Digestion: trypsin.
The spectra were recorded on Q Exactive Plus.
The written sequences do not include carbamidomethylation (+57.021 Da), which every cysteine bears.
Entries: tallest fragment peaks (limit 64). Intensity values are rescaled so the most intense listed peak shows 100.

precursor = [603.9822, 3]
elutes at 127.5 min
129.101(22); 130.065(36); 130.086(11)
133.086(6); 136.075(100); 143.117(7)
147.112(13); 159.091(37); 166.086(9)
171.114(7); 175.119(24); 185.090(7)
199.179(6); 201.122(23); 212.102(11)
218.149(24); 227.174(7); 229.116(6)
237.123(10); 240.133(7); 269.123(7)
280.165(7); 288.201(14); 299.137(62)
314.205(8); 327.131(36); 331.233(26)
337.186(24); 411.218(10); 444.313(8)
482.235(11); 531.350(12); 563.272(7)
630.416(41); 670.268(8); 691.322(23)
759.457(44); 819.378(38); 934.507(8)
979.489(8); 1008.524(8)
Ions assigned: 147.112 (y1 +K), 218.149 (y2 +A), 331.233 (y3 +I), 444.313 (y4 +I), 531.350 (y5 +S), 630.416 (y6 +V), 759.457 (y7 +E), 327.131 (b2 +YY), 670.268 (b5 +IDD), 129.101 (y1-H2O), 130.086 (y1-NH3), 201.122 (y2-NH3), 314.205 (y3-NH3), 299.137 (a2), 143.117 (int(GL-CO)), 171.114 (int(GL)), 199.179 (int(II-CO)), 212.102 (int(PN)), 227.174 (int(II)), 229.116 (int(ID)), 269.123 (int(PNG)), 136.075 (immonium Y)
Matches:
1. YYIDDPNGLEVSIIAK (confidence 0.99)
Mass error: +2.8 ppm | Bonds covered: 9 of 15 | Measured neutral mass: 1808.925 Da | Termini: one end was not made by the enzyme | Residues whose order the peaks leave open: I3-D5, P6-L9